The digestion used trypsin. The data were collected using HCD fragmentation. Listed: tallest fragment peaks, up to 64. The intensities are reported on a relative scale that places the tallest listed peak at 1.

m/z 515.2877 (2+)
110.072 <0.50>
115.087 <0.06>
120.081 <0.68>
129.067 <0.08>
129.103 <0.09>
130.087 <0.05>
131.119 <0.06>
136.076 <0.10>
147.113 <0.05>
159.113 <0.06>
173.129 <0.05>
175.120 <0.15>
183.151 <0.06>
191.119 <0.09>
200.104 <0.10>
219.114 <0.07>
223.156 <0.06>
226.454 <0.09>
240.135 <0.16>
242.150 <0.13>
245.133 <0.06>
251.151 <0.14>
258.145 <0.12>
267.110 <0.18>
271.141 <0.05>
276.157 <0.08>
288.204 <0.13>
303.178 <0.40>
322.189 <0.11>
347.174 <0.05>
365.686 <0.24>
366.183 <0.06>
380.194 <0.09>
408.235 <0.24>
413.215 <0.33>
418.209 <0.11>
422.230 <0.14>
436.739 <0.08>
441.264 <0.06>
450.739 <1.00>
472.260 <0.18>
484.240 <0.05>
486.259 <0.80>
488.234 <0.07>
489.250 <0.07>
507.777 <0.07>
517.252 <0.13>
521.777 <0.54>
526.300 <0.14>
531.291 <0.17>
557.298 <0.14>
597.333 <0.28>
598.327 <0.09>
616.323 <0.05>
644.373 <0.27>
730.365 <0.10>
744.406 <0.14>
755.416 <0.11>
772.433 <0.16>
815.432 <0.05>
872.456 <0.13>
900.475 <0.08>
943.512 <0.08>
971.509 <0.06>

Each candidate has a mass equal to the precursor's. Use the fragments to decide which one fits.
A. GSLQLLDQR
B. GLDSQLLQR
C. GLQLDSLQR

A
Matched ions (b and y): 7 for A, 2 for B and 2 for C.

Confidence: firm, 99%
Peak identities:
y1: 175.12
b3-H2O: 240.14
b3: 258.15
y2: 303.18
y3: 418.21
y4: 531.29
y5: 644.37
y6: 772.43
Probable second peptide in the scan: HLEHVGGLGAAAAGAFALHEK, charge 4, m/z 514.77; its peaks: y1 147.11, b2 251.15, y2 276.16, b3 380.19, y3 413.22, b4 517.25, y4 526.30, y5 597.33, b5 616.32, b7 730.37, y6 744.41, b9 900.48, b10 971.51